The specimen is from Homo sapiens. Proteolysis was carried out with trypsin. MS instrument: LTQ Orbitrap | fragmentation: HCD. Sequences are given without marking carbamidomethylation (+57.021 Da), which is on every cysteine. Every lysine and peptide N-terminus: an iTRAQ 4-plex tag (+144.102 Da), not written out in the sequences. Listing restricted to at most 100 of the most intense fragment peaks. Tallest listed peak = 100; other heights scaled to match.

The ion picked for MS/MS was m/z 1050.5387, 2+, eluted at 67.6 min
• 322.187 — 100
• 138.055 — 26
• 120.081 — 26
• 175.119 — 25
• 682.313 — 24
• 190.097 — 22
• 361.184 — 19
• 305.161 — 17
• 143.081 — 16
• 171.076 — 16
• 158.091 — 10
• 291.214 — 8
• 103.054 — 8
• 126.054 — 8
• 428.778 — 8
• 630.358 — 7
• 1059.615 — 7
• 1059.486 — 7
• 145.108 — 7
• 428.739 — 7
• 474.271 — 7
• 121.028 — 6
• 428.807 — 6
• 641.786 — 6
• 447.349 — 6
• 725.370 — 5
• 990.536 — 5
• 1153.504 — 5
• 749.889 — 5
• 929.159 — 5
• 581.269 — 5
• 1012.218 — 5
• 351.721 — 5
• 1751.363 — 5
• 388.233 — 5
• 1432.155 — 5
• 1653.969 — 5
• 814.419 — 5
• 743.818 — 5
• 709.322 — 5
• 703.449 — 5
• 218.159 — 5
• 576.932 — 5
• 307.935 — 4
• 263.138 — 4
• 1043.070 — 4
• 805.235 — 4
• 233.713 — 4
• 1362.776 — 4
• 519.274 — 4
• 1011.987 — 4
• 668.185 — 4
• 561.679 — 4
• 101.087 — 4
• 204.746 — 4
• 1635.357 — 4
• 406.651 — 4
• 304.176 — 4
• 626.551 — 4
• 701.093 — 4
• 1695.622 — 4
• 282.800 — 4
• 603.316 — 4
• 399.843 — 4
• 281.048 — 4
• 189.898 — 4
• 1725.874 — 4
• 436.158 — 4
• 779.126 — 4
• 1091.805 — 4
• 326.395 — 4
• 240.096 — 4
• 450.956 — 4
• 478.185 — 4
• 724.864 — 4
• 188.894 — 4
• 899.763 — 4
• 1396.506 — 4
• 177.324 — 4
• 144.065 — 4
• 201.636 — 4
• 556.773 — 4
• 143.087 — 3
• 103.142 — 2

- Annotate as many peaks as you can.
  y1 +R at 175.119, y2 +F at 322.187, y5 +SGD at 581.269, y6 +T at 682.313, b2 +TD at 361.184, b3 +L at 474.271, b4 +E at 603.316, b6 +KD at 990.536, y1-NH3 at 158.091, y2-H2O at 304.176, y2-NH3 at 305.161, a1 at 218.159, internal-DLEK at 630.358, F immonium at 120.081, tag ion at 145.108

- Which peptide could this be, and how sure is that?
  1. TDLEKDIISDTSGDFR, probability 99%

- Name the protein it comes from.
  Annexin A2 (ANXA2, P07355), residues 153 to 168; the same sequence is also encoded elsewhere (other genes: 1).

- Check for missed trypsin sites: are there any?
  The enzyme failed to cut after K5, giving a count of 1.

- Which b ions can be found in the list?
  b2, b3, b4 and b6.